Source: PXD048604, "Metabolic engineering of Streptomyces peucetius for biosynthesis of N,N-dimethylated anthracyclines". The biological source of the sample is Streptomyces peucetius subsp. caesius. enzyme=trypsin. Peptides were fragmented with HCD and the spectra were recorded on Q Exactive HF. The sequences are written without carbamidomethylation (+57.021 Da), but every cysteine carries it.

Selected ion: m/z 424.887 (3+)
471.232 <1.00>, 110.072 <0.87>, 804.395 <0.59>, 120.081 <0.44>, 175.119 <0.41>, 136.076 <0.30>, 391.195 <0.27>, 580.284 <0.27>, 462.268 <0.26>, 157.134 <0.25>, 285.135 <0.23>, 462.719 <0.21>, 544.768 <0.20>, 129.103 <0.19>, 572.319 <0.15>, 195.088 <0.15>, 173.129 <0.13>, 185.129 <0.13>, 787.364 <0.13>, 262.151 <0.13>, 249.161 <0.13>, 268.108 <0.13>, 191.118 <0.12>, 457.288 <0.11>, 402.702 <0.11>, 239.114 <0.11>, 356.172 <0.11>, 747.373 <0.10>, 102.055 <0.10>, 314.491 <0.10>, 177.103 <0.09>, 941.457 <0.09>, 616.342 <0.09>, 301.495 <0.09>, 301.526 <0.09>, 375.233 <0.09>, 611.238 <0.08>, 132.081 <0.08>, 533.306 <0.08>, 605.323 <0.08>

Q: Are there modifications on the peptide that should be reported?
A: The answer is no.

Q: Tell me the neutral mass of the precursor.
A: It comes to 1271.639 Da, via (m/z − 1.00728) × 3.

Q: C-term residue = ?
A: Arginine, i.e. R.

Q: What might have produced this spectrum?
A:
1) IAFHGNNKSER - 0.99

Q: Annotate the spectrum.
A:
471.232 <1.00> y8²⁺, 110.072 <0.87> immonium H, 804.395 <0.59> y7, 120.081 <0.44> immonium F, 175.119 <0.41> y1, 136.076 <0.30> unknown, 391.195 <0.27> y3, 580.284 <0.27> y10²⁺, 462.268 <0.26> unknown, 157.134 <0.25> a2, 285.135 <0.23> internal-FH, 462.719 <0.21> y8-NH3²⁺, 544.768 <0.20> y9²⁺, 129.103 <0.19> unknown, 572.319 <0.15> unknown, 195.088 <0.15> internal-HG, 173.129 <0.13> unknown, 185.129 <0.13> b2, 787.364 <0.13> y7-NH3, 262.151 <0.13> unknown, 249.161 <0.13> unknown, 268.108 <0.13> unknown, 191.118 <0.12> unknown, 457.288 <0.11> unknown, 402.702 <0.11> y7²⁺, 239.114 <0.11> unknown, 356.172 <0.11> internal-AFH, 747.373 <0.10> y6, 102.055 <0.10> immonium E, 314.491 <0.10> y8³⁺, 177.103 <0.09> unknown, 941.457 <0.09> y8, 616.342 <0.09> unknown, 301.495 <0.09> unknown, 301.526 <0.09> unknown, 375.233 <0.09> unknown, 611.238 <0.08> unknown, 132.081 <0.08> unknown, 533.306 <0.08> unknown, 605.323 <0.08> unknown